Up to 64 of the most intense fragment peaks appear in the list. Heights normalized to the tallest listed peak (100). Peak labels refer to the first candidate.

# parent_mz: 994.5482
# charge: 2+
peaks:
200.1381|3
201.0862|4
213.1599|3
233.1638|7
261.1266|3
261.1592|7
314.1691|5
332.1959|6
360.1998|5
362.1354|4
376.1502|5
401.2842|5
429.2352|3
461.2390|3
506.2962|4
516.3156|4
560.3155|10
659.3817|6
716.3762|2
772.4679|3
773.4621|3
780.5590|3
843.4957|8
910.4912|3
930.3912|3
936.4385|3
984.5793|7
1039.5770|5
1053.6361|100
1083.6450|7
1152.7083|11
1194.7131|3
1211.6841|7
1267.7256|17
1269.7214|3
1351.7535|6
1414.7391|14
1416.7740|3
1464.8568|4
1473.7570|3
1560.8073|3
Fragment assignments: 360.1998 is y4; 560.3155 is y6; 659.3817 is y7; 772.4679 is y8; 843.4957 is y9; 1053.6361 is y11; 1152.7083 is y12; 1267.7256 is y13; 261.1592 is b2; 332.1959 is b3; 461.2390 is b4; 233.1638 is a2; 201.0862 is int(AE); 213.1599 is int(IV); 261.1266 is int(LM[Oxidation]); 314.1691 is int(LAE); 362.1354 is int(M[Oxidation]DV); 376.1502 is int(LM[Oxidation]D)
Top hit: FLAELM[Oxidation]DVPIAIVSLGAGR
Probability correct: 99%
Mods: oxidation on M6
Elemental formula: C90H150N22O26S
Intensity explained: 67%
Bond coverage: 11 of 18
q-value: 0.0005
Source protein: Adenylosuccinate synthetase (purA, B1XIL5)
Protein positions: 399-417
Observed mass: 1987.082 Da
Residues whose order the peaks leave open: F1-L2, L5-M6, P9-I10, S14-L15, G16-R19

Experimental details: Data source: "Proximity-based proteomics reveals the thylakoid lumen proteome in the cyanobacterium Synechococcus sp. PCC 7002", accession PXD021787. The study's record names Synechococcus sp. and Picosynechococcus sp. PCC 7002. Conditions of this sample: strain: PCC 7002; material: cells; medium: A+ medium, 37 °C, continuous light; treatment: biotin-phenol 2.5 mM 30 min then H2O2 10 mM 1 min (APEX2 labelling); extract: streptavidin enrichment of biotinylated proteins, on-bead trypsin digest. Enzyme used for proteolysis: trypsin. The data come from Q Exactive HF-X. Fragments with a clear isotope pattern were recalculated as singly charged ions.